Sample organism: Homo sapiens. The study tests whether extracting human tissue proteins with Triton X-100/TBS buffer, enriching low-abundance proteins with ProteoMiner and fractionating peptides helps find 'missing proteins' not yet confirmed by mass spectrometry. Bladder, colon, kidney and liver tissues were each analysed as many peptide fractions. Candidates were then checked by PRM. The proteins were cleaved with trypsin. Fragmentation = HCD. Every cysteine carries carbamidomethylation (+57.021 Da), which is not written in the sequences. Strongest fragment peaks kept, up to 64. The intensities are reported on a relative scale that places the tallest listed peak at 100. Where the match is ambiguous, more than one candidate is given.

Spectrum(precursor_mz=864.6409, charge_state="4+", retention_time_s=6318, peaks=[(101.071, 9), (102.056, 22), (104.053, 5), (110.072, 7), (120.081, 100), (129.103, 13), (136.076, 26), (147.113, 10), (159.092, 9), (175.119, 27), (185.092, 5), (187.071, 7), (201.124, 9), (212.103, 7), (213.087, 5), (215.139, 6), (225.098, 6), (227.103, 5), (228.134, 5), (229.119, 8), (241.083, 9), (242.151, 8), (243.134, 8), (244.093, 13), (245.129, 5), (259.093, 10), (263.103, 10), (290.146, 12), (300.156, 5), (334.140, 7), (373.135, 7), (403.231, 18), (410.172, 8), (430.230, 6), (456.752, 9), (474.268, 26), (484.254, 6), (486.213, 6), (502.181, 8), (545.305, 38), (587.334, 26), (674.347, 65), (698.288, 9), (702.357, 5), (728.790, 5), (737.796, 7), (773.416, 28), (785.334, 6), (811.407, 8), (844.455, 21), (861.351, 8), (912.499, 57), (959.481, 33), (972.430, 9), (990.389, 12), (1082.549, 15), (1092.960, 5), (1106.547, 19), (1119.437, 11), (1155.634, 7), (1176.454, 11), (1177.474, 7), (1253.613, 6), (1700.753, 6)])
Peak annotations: y1 at 175.119 | y2 at 290.146 | y3 at 403.231 | y4 at 474.268 | y5 at 545.305 | y6 at 674.347 | y7 at 773.416 | y8 at 844.455 | y9 at 959.481 | y10 at 1106.547 | y11 at 1253.613 | b2 at 225.098 | b5 at 486.213 | b7 at 698.288 | b8 at 861.351 | b9 at 990.389 | b10 at 1119.437 | b11 at 1176.454 | b14++ at 737.796 | b16 at 1700.753 | b18++ at 972.430 | b14-H2O++ at 728.790 | b15-H2O++ at 785.334 | b20-NH3++ at 1092.960 | internal PD-CO at 185.092 | internal EG at 187.071 | internal SL at 201.124 | internal PN at 212.103 | internal PD at 213.087 | internal IN at 228.134 | internal VE at 229.119 | internal EE-H2O at 241.083 | internal NE at 244.093 | internal EE at 259.093 | internal FD at 263.103 | internal AVE at 300.156 | internal FDA at 334.140 | internal NEE at 373.135 | internal FFD at 410.172 | internal NEEE at 502.181 | immonium E at 102.056 | immonium H at 110.072 | immonium F at 120.081 | immonium Y at 136.076
Likeliest peptide: SHFGGPDYEEGPNSLINEEEFFDAVEAALDR as its M+1 isotope
Confidence in the match: 90%
Formula: C152H216N38O55
Protein: Ceramide transfer protein (CERT1, Q9Y5P4)
Order taken from the database: S1-H2, F3-G5, P6-D7, P12-S14, N17-E18
Another precursor seems to contribute: GGGEELAQLAGVPFLGSVPLDPALMR/3 at m/z 865.46, with y5 at 587.334 | y6 at 702.357 | y8 at 912.499 | b12 at 1082.549